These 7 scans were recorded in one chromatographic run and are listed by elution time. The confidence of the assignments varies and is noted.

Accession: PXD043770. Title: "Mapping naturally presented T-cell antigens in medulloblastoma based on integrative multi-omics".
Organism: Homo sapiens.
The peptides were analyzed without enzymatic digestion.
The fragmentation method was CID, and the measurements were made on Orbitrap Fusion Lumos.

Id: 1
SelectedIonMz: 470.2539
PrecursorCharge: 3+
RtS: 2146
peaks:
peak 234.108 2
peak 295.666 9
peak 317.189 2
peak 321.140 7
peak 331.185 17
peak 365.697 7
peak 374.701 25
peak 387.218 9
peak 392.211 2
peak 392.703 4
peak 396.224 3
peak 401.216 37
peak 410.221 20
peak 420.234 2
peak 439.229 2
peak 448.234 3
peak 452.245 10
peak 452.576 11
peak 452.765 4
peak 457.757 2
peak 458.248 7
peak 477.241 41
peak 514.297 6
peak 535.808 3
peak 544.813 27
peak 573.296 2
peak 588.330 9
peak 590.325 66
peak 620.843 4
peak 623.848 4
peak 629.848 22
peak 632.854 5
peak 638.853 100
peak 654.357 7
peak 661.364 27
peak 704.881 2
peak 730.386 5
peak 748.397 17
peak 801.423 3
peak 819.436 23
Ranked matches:
* GSAKVAFSAIRSTN	0.90
Marked peaks: 234.108: y2 | 321.140: y3 | 477.241: y4 | 590.325: y5 | 295.666: y5²⁺ | 448.234: y8²⁺ | 632.854: y12²⁺ | 514.297: b6 | 661.364: b7 | 331.185: b7²⁺ | 748.397: b8 | 374.701: b8²⁺ | 819.436: b9 | 410.221: b9²⁺ | 544.813: b11²⁺ | 588.330: b12²⁺ | 638.853: b13²⁺ | 573.296: y5-NH3 | 439.229: y8-H2O²⁺ | 623.848: y12-H2O²⁺ | 730.386: b8-H2O | 365.697: b8-H2O²⁺ | 801.423: b9-H2O | 401.216: b9-H2O²⁺ | 457.757: b10-H2O²⁺ | 458.248: b10-NH3²⁺ | 535.808: b11-H2O²⁺ | 629.848: b13-H2O²⁺ | 704.881: precursor²⁺

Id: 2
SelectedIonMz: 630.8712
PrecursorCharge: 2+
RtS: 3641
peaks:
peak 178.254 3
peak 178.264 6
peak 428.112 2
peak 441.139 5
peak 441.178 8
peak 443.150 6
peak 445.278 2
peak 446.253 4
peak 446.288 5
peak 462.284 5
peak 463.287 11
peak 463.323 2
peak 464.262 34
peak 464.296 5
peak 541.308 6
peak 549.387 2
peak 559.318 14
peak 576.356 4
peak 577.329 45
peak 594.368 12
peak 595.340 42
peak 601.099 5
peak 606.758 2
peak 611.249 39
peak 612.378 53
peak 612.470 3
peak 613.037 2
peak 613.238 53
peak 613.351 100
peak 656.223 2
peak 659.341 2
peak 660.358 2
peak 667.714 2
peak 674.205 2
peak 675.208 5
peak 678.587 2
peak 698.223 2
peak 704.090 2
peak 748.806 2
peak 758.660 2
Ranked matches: not identified

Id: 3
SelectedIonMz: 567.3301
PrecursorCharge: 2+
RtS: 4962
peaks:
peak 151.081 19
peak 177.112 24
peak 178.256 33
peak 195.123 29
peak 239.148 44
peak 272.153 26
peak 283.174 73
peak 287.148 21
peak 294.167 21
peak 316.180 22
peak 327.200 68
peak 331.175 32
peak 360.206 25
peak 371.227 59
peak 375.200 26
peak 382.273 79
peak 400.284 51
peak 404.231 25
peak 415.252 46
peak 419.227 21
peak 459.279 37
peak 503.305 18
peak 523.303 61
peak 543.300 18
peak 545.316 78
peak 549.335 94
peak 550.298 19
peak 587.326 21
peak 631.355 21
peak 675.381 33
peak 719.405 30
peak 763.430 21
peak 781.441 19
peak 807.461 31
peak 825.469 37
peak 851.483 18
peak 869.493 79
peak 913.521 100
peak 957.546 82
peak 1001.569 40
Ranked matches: unknown

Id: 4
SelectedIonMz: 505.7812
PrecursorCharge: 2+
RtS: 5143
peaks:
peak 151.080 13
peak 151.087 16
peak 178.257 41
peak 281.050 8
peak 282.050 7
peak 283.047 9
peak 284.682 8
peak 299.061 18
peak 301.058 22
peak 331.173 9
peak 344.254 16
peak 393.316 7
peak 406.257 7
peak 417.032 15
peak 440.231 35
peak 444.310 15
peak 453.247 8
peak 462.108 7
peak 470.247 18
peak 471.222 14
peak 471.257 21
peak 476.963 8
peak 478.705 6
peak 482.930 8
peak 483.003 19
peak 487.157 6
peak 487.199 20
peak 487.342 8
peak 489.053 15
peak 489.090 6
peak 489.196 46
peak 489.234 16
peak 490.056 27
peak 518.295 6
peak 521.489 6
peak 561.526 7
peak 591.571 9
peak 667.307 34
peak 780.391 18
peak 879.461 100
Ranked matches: no reliable match

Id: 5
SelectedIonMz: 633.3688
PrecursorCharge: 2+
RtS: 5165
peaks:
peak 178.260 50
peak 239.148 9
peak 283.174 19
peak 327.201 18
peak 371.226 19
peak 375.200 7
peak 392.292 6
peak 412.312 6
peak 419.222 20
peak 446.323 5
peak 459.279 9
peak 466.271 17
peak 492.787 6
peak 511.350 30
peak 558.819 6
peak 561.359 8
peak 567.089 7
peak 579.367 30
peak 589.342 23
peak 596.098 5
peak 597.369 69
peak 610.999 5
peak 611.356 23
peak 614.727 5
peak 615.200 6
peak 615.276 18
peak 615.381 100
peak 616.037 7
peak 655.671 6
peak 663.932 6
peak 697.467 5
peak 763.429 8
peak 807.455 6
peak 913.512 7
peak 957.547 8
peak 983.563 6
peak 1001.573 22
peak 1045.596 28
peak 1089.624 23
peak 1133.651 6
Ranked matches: unknown

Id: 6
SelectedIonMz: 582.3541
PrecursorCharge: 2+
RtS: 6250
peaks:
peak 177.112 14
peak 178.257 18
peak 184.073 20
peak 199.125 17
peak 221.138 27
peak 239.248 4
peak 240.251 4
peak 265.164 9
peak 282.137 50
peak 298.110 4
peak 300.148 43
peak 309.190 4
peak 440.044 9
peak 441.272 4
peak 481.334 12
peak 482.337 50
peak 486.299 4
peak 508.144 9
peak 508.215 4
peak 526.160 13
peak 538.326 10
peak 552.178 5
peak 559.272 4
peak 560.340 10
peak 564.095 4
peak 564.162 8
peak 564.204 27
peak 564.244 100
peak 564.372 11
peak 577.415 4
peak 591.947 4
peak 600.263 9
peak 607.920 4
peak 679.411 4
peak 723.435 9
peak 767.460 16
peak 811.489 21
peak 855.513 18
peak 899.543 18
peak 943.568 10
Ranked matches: no confident match

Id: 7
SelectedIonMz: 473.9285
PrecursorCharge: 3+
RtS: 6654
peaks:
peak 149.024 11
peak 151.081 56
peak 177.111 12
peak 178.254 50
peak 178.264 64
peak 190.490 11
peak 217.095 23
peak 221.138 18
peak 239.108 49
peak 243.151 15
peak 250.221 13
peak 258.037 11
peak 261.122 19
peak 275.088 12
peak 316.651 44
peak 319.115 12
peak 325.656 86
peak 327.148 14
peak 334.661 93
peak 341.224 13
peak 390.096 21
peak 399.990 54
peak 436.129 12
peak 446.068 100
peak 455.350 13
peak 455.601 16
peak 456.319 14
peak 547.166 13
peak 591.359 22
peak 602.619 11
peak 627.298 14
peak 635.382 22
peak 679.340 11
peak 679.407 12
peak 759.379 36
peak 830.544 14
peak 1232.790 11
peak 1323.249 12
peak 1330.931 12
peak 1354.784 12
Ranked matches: no peptide assigned